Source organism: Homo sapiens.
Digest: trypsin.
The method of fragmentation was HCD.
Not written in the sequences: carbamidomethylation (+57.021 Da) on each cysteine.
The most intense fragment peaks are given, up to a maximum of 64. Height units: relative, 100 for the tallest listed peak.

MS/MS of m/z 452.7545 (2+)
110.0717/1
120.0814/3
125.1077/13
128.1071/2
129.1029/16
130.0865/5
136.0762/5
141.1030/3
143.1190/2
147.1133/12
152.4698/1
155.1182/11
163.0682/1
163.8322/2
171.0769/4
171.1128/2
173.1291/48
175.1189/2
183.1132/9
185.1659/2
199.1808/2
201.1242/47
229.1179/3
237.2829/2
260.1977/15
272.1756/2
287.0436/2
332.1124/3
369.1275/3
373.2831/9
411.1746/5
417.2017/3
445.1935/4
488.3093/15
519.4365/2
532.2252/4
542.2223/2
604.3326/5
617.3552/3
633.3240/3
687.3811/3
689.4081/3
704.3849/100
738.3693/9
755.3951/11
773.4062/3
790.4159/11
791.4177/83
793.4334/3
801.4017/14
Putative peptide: LSSEDILK (almost certain, 99%)
Mods: none
Theoretical neutral mass: 903.4913 Da
Error: +3.5 ppm
Matched intensity: 74%
Bonds covered: 7 of 7
Protein: Dedicator of cytokinesis protein 11 (DOCK11, Q5JSL3)
Location: 559-566
Organism: Homo sapiens
Precursor neutral mass: 903.494 Da
Peak annotations:
y1-H2O	129.1029
y1-NH3	130.0865
y1	147.1133
a2	173.1291
b2-H2O	183.1132
b2	201.1242
DI internal	229.1179
y2	260.1977
SED internal	332.1124
y3	373.2831
b4	417.2017
SEDI internal	445.1935
y4	488.3093
b5	532.2252
y5	617.3552
y6	704.3849
y7-H2O	773.4062
y7	791.4177